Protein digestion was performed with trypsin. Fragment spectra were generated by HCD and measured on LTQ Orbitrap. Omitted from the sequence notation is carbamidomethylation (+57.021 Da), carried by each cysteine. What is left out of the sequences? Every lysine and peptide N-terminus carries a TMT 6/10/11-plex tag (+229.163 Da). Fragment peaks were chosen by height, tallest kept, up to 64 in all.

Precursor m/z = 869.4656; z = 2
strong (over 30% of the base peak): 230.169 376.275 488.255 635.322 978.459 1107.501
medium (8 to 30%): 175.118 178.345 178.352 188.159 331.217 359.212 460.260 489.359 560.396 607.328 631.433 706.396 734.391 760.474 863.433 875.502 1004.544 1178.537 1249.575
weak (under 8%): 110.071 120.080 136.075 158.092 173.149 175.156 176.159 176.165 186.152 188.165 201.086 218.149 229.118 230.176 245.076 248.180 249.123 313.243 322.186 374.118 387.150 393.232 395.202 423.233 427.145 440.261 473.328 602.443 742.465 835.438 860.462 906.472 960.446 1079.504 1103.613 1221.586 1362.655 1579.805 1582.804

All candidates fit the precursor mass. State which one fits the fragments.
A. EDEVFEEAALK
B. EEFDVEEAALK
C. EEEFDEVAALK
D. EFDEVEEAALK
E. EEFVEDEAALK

Choice E, EEFVEDEAALK.

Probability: 99%
Annotated peaks: 376.28 -> y1, 489.36 -> y2, 560.40 -> y3, 631.43 -> y4, 760.47 -> y5, 875.50 -> y6, 1004.54 -> y7, 1103.61 -> y8, 359.21 -> b1, 488.26 -> b2, 635.32 -> b3, 734.39 -> b4, 863.43 -> b5, 978.46 -> b6, 1107.50 -> b7, 1178.54 -> b8, 1249.58 -> b9, 1362.66 -> b10, 742.47 -> y5-H2O, 960.45 -> b6-H2O, 331.22 -> a1, 460.26 -> a2, 607.33 -> a3, 706.40 -> a4, 835.44 -> a5, 1079.50 -> a7, 1221.59 -> a9, 860.46 -> prec-H2O 2+, 201.09 -> internal EA, 229.12 -> internal VE, 245.08 -> internal ED, 374.12 -> internal EDE, 387.15 -> internal DEAA, 120.08 -> imm(F), 230.17 -> cleaved tag